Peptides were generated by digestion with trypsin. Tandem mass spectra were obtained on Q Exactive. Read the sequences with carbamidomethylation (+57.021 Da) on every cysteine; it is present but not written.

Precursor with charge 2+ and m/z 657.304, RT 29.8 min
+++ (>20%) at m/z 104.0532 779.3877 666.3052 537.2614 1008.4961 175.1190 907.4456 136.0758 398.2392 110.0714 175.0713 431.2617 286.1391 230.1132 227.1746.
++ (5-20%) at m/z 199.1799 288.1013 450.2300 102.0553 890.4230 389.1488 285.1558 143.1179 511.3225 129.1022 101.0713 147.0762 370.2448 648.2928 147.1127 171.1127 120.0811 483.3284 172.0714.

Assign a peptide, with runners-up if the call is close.
SSMTQLESSTSR 0.99

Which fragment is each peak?
- imm(Q), 101.0713
- imm(E), 102.0553
- imm(M), 104.0532
- a(2), 147.0762
- b(2), 175.0713
- y(1), 175.1190
- int TQ, 230.1132
- b(3)-H2O, 288.1013
- b(4)-H2O, 389.1488
- y(4), 450.2300
- y(5), 537.2614
- y(6), 666.3052
- y(7), 779.3877
- y(8)-NH3, 890.4230
- y(8), 907.4456
- y(9), 1008.4961

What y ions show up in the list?
y1, y4, y5, y6, y7, y8 and y9.

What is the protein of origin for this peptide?
Titin (Ttn, A2ASS6), residues 35096 to 35107.

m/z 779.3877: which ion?
That peak, m/z 779.3877, is y(7): the last 7 residues (LESSTSR), charge 1+.

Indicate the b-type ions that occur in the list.
b2.